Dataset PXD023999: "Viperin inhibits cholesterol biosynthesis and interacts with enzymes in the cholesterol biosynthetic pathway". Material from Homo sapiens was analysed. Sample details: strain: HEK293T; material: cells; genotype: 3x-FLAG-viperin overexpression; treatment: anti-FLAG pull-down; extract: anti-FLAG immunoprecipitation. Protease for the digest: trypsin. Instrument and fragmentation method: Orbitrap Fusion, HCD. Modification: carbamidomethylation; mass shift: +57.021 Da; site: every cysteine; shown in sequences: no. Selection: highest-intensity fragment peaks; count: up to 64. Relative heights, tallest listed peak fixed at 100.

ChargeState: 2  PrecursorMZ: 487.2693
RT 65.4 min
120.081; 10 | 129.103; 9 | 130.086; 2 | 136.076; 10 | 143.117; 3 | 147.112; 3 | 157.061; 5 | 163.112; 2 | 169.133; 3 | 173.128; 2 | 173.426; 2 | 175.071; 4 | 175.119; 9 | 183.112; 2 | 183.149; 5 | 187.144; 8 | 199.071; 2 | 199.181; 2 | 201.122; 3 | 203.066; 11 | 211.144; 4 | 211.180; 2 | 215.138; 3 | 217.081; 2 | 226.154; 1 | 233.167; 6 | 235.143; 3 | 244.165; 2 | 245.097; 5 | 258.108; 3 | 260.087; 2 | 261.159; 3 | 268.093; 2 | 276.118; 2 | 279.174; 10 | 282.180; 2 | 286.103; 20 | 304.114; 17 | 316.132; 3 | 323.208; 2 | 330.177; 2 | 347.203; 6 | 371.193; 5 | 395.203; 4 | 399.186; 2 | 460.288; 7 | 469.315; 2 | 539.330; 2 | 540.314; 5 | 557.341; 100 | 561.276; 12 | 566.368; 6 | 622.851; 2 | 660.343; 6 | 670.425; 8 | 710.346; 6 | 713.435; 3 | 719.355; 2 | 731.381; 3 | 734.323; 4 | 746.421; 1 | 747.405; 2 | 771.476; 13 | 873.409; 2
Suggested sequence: SDTLPLATR
Conf.: confident, 99%
Mods: none | Molecular formula: C41H72N12O15 | Theoretical neutral mass: 972.5240 Da | Error: +0.0 ppm | Matched intensity: 62% | Taxon: Homo sapiens | Observed mass: 972.524 Da | Order not fixed by the main ion series: S1-D2, A7-T8
Annotation:
m/z 175.071: a2
m/z 175.119: y1
m/z 183.149: internal LP-CO
m/z 187.144: internal TL-CO
m/z 199.071: internal DT-H2O
m/z 203.066: b2
m/z 211.144: internal LP
m/z 215.138: internal TL
m/z 217.081: internal DT
m/z 276.118: a3
m/z 279.174: y5 2+
m/z 282.180: internal PLA
m/z 286.103: b3-H2O
m/z 304.114: b3
m/z 330.177: y3-NH3
m/z 347.203: y3
m/z 399.186: b4-H2O
m/z 460.288: y4
m/z 539.330: y5-H2O
m/z 540.314: y5-NH3
m/z 557.341: y5
m/z 670.425: y6
m/z 771.476: y7